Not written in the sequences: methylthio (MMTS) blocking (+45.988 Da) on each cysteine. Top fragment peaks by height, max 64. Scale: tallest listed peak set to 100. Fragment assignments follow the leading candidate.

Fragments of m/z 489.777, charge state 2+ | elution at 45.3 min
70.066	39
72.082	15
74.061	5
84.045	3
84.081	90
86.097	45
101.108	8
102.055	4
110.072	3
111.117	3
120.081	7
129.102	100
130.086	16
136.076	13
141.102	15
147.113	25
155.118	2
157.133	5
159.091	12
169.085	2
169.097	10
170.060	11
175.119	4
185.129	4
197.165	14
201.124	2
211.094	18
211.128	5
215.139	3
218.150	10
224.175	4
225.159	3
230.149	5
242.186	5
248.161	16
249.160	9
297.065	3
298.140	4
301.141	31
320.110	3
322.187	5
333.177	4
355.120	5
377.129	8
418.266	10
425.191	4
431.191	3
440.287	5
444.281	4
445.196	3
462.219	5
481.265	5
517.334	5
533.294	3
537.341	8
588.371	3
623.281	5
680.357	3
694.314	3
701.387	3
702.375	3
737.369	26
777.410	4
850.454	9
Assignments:
  72.082 imm V
  74.061 imm T
  84.081 imm K-NH3
  86.097 imm L/I
  101.108 a1
  129.102 y1-H2O
  130.086 y1-NH3
  147.113 y1
  201.124 y4-NH3²⁺
  224.175 b2-H2O
  225.159 b2-NH3
  230.149 y2-H2O
  242.186 b2
  248.161 y2
  320.110 int CAV
  377.129 int CAVG
  418.266 y4
  445.196 b4-NH3
  462.219 b4
  481.265 precursor-NH3²⁺
  517.334 y5
  588.371 y6
  737.369 y7
  850.454 y8
Best candidate: KICAVGITK, 99%
Chemical formula: C42H79N11O11S2; Calculated monoisotopic mass: 977.5402 Da; Bonds covered: 7 of 8; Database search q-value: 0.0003; Species: Homo sapiens; Residues whose order the peaks leave open: G6-I7

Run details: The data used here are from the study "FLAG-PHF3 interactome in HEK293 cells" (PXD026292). The sample was taken from Homo sapiens. Cleaved with trypsin. Fragment spectra were generated by HCD and measured on Q Exactive.